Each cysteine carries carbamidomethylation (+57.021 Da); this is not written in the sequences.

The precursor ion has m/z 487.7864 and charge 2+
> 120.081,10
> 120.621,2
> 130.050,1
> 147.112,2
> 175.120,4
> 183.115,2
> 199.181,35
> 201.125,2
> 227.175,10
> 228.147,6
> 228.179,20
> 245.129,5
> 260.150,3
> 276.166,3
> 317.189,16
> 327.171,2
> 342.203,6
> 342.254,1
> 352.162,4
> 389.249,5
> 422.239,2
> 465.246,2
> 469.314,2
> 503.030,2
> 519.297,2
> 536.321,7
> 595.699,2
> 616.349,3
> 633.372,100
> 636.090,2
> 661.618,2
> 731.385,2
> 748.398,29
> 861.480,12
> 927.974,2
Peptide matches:
* ILDPFITR: almost certain
Molecular formula: C46H75N11O12
Precursor neutral mass: 973.558 Da
Peak labels:
- y1 +R, 175.120
- y2 +T, 276.166
- y3 +I, 389.249
- y4 +F, 536.321
- y5 +P, 633.372
- y5^2+, 317.189
- y6 +D, 748.398
- y7 +L, 861.480
- b2 +IL, 227.175
- b3 +D, 342.203
- y4-NH3, 519.297
- y4-NH3^2+, 260.150
- y5-NH3, 616.349
- y7-H2O^2+, 422.239
- a2, 199.181
- int PF, 245.129
- imm(F), 120.081

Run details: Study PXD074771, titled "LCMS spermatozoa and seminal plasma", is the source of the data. Species sampled: Equus caballus. Experimental condition: material: seminal plasma. Digestion protease: trypsin. MS instrument: Q Exactive HF | fragmentation: HCD.